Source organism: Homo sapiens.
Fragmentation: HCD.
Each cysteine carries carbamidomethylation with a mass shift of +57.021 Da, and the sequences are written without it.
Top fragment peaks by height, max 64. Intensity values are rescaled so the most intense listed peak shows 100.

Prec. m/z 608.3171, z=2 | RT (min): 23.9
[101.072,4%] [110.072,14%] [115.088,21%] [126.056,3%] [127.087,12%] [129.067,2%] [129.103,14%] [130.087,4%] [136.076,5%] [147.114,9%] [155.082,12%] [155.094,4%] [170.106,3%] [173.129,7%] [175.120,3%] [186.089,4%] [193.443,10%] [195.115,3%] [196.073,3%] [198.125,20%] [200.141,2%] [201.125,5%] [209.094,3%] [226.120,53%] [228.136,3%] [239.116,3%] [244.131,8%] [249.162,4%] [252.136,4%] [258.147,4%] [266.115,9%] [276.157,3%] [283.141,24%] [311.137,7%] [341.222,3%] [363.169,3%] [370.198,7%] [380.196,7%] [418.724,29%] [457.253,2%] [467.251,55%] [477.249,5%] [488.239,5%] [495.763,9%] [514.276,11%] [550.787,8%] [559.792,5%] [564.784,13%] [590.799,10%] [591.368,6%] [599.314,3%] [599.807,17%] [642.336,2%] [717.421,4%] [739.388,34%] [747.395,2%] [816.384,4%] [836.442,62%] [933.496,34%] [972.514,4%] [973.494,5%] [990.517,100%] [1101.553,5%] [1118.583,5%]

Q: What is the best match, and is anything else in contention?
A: PQGPPPQGGRPQ
Estimated confidence: 0.99

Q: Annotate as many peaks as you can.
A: 244.131 = y(2), 457.253 = y(4), 514.276 = y(5), 642.336 = y(6), 739.388 = y(7), 370.198 = y(7)^2, 836.442 = y(8), 418.724 = y(8)^2, 933.496 = y(9), 467.251 = y(9)^2, 990.517 = y(10), 495.763 = y(10)^2, 1118.583 = y(11), 559.792 = y(11)^2, 226.120 = b(2), 283.141 = b(3), 380.196 = b(4), 477.249 = b(5), 972.514 = b(10), 129.067 = y(1)-H2O, 973.494 = y(10)-NH3, 1101.553 = y(11)-NH3, 209.094 = b(2)-NH3, 266.115 = b(3)-NH3, 363.169 = b(4)-NH3, 198.125 = a(2), 599.314 = precursor-H2O^2, 599.807 = precursor-NH3^2, 127.087 = internal GP-CO, 155.082 = internal GP, 186.089 = internal QG, 195.115 = internal PP, 252.136 = internal GPP, 101.072 = imm. Q